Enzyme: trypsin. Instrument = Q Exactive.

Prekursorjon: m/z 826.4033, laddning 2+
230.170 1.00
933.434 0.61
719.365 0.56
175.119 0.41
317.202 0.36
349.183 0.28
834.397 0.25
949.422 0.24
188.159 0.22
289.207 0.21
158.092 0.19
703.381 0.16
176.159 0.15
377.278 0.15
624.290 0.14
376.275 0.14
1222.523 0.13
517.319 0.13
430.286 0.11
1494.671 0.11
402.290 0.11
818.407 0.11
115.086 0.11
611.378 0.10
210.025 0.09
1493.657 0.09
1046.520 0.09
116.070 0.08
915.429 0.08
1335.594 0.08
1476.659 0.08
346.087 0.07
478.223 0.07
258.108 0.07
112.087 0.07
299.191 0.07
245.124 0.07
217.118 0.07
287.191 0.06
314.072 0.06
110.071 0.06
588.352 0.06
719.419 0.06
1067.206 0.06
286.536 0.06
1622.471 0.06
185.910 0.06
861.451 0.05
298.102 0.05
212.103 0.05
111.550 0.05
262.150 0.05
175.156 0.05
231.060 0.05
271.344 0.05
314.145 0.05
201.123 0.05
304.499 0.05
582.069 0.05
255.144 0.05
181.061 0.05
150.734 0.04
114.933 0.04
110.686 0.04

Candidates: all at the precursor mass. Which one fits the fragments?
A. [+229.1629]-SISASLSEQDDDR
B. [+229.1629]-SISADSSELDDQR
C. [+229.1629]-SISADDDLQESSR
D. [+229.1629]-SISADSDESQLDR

Which one? C, [+229.1629]-SISADDDLQESSR. b and y ions that find a matching peak: 7 for A, 9 for B, 17 for C and 9 for D.

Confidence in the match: 0.99
Marked peaks: y1 = 175.119 | y2 = 262.150 | y3 = 349.183 | y4 = 478.223 | y6 = 719.365 | y7 = 834.397 | y8 = 949.422 | y11 = 1222.523 | y12 = 1335.594 | b1 = 317.202 | b2 = 430.286 | b3 = 517.319 | b4 = 588.352 | b5 = 703.381 | b6 = 818.407 | b7 = 933.434 | b8 = 1046.520 | y1-NH3 = 158.092 | y2-NH3 = 245.124 | b7-H2O = 915.429 | a1 = 289.207 | a2 = 402.290 | IS internal = 201.123 | DD internal = 231.060 | QE internal = 258.108 | DDD internal = 346.087 | Imm-R-NH3 = 112.087 | intact tag = 230.170